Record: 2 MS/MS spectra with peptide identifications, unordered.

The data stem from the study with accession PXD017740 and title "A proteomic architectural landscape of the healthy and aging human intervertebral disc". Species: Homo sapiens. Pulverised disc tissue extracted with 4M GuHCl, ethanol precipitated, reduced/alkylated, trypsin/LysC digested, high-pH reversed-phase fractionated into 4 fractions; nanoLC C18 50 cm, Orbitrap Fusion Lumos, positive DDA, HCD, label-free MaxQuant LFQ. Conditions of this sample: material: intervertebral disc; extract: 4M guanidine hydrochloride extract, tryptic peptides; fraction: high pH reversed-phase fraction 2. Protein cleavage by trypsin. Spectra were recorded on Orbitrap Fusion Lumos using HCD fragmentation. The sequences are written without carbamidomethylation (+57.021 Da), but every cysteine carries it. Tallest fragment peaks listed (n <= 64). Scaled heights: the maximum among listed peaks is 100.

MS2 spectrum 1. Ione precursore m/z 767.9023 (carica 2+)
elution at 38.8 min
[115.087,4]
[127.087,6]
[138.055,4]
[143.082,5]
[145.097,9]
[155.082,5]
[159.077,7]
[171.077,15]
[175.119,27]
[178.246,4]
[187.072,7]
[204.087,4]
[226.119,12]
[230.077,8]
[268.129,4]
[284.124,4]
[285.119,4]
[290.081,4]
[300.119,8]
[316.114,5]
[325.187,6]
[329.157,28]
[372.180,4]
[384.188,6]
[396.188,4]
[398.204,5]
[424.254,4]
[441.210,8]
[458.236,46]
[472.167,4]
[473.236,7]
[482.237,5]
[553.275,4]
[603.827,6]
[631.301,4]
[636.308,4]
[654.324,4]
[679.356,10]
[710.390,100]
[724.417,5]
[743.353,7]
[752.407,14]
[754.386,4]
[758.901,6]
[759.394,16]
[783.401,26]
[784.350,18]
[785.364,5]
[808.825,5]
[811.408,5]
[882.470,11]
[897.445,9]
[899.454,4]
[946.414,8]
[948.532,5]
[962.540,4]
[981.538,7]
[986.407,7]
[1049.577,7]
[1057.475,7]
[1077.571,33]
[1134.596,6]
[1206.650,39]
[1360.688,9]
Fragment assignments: y1 at 175.12 | y4 at 458.24 | y7 at 783.40 | y8 at 882.47 | y9 at 981.54 | y11 at 1206.65 | y11 2+ at 603.83 | y13 2+ at 710.39 | b3 at 329.16 | b7 at 752.41 | b9 at 948.53 | b10 at 1077.57 | b11 at 1134.60 | b13 at 1360.69 | y3-NH3 at 384.19 | y4-NH3 at 441.21 | b6-NH3 at 636.31 | a10 at 1049.58 | prec-H2O 2+ at 758.90 | prec-NH3 2+ at 759.39 | internal GP-CO at 127.09 | internal GP at 155.08 | internal EG-CO at 159.08 | internal EG at 187.07 | internal PQ at 226.12 | internal EGP at 284.12 | internal PQV at 325.19 | internal PQVV at 424.25
Assignment: DGRPQVVPVEGPER, 99%
PTMs: none; Precursor error: +0.1 ppm; Protein match: Tenascin-X (TNXB, P22105); Position in protein: 1197-1210; Neutral mass: 1533.790 Da; Residues whose order the peaks leave open: G2-R3, P4-Q5, P8-V9, P12-E13

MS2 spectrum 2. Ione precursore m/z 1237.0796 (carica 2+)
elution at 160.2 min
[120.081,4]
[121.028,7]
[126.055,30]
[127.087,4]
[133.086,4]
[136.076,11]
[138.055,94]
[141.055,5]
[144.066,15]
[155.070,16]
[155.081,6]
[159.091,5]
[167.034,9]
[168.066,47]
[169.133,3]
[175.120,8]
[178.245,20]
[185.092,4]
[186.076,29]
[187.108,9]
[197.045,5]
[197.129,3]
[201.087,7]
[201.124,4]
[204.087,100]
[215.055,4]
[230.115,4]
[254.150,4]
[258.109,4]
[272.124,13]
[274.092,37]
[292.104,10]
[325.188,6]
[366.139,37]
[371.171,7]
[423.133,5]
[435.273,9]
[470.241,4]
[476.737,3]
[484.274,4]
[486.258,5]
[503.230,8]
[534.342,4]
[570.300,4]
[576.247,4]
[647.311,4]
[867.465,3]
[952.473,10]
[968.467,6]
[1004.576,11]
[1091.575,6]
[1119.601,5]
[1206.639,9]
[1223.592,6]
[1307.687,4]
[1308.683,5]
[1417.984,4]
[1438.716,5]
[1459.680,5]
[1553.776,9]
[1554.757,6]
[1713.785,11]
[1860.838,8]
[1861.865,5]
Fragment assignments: y1 at 175.12 | y3 at 435.27 | y4 at 534.34 | y9 at 1004.58 | y10 at 1119.60 | y11 at 1206.64 | y12 at 1307.69 | y13 at 1438.72 | y15 at 1713.79 | y16 at 1860.84 | b2 at 201.09 | b3 at 272.12 | imm. F at 120.08 | imm. W at 159.09 | y12 isotope at 1308.68
Assignment: AEALEVFCDMTSDGGGWIVFLR, 90%
PTMs: only the fixed ones; Precursor error: -0.3 ppm; Protein match: Tenascin (TNC, P24821); Position in protein: 2007-2028; Neutral mass: 2472.145 Da; Residues whose order the peaks leave open: A1-E2, L4-V6, C8-D9, G14-I18, F20-L21